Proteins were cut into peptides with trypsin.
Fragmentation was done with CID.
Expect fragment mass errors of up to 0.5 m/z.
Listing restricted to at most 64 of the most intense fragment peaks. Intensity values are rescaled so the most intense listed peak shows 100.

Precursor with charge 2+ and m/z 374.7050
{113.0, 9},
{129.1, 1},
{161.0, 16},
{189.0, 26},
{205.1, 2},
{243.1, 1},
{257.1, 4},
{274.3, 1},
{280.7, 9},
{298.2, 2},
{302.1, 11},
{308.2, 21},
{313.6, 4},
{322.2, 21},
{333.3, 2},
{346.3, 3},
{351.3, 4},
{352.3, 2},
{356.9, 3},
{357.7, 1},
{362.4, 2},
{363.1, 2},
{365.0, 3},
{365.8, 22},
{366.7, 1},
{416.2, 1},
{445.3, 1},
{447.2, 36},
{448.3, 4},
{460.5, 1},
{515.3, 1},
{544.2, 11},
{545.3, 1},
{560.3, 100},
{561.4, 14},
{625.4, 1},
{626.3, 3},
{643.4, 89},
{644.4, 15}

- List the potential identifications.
  GMINKVS
Match confidence: 0.99

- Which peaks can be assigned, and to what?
  161.0 [a2+] | 189.0 [b2+] | 205.1 [y2+] | 280.7 [y5++] | 302.1 [b3+] | 322.2 [b6++] | 346.3 [y6++] | 365.8 [p-H2O++] | 416.2 [b4+] | 447.2 [y4+] | 448.3 [y4+ iso1] | 544.2 [b5+] | 545.3 [b5+ iso1] | 560.3 [y5+] | 561.4 [y5+ iso1] | 626.3 [b6-NH3+] | 643.4 [b6+] | 644.4 [b6+ iso1]

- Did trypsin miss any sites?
  1 altogether: after K5.

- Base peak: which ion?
  That peak, m/z 560.3, is y5+: the last 5 residues (INKVS), charge 1+.

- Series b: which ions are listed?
  b2, b3, b4, b5 and b6.